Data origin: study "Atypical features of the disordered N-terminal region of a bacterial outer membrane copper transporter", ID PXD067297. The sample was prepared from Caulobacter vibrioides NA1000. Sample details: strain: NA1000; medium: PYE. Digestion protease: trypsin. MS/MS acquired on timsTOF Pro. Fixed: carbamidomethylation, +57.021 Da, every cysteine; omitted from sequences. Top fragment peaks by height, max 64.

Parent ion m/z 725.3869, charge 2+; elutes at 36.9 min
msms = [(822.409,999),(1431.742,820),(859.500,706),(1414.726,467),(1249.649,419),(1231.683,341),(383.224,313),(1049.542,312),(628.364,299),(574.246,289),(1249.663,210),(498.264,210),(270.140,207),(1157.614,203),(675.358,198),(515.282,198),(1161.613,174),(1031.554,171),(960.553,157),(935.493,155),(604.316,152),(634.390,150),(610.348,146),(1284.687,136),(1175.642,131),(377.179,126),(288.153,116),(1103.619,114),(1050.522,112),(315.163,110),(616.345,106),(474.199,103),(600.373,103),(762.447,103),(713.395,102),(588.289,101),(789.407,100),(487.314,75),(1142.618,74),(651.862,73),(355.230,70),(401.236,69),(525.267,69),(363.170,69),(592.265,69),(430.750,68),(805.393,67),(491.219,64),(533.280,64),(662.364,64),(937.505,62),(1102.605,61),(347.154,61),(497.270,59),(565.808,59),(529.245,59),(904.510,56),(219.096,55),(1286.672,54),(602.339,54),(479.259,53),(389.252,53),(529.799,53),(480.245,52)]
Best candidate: TVSINIPHQLGAAE (confident, 99%)
PTMs: none
Chemical formula: C63H104N18O21
Species: Caulobacter vibrioides
Cleavage: one end was not made by the enzyme
Fragment annotation: 219.096 y2, 347.154 y4, 588.289 y6, 822.409 y8, 935.493 y9, 1049.542 y10, 525.267 y10(2+), 1249.649 y12, 288.153 b3, 401.236 b4, 515.282 b5, 628.364 b6, 1103.619 b10, 1231.683 b12, 616.345 b12(2+), 651.862 b13(2+), 805.393 y8-17, 270.140 b3-18, 383.224 b4-18, 497.270 b5-18, 498.264 b5-17, 610.348 b6-18, 1142.618 b11-18, 1284.687 b13-18, 600.373 a6, 315.163 internal-SIN, 533.280 internal-PHQLG, 604.316 internal-PHQLGA